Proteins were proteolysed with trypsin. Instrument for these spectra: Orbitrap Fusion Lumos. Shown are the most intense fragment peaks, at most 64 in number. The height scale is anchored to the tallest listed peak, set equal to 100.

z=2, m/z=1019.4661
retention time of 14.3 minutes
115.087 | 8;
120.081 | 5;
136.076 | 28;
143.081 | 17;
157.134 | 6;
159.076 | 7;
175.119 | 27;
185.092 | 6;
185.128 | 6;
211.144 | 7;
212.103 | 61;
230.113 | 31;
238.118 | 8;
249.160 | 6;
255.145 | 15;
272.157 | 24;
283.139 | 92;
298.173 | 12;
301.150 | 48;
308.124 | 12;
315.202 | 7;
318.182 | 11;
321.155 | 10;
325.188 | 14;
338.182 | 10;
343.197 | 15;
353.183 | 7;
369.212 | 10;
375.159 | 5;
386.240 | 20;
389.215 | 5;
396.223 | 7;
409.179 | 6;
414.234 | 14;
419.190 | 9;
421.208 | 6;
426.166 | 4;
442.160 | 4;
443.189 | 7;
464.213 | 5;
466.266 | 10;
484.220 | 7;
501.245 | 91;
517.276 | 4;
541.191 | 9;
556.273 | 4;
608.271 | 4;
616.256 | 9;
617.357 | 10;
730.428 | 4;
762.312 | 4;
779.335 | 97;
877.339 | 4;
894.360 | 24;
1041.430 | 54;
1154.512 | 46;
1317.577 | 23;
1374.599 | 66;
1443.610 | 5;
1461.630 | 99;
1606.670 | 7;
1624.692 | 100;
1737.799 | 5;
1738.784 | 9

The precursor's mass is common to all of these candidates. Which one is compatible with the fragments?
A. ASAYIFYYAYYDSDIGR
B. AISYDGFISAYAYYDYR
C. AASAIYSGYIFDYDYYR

C, sequence AASAIYSGYIFDYDYYR.

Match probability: 0.99
What each peak is: y1 +R (175.12), y2 +Y (338.18), y3 +Y (501.25), y5 +YD (779.34), y6 +D (894.36), y7 +F (1041.43), y8 +I (1154.51), y9 +Y (1317.58), y10 +G (1374.60), y11 +S (1461.63), y12 +Y (1624.69), b2 +AA (143.08), b3 +S (230.11), b4 +A (301.15), b5 +I (414.23), y2-17 (321.16), y3-17 (484.22), y5-17 (762.31), y6-17 (877.34), y11-18 (1443.61), y12-18 (1606.67), b3-18 (212.10), b4-18 (283.14), b5-18 (396.22), a2 (115.09), a5 (386.24), internal AI-28 (157.13), internal AS (159.08), internal AI (185.13), internal YSG (308.12), internal ASAI (343.20), internal IYSG (421.21), internal FDY (426.17), internal YDY (442.16), internal FDYD (541.19), immonium F (120.08), immonium Y (136.08)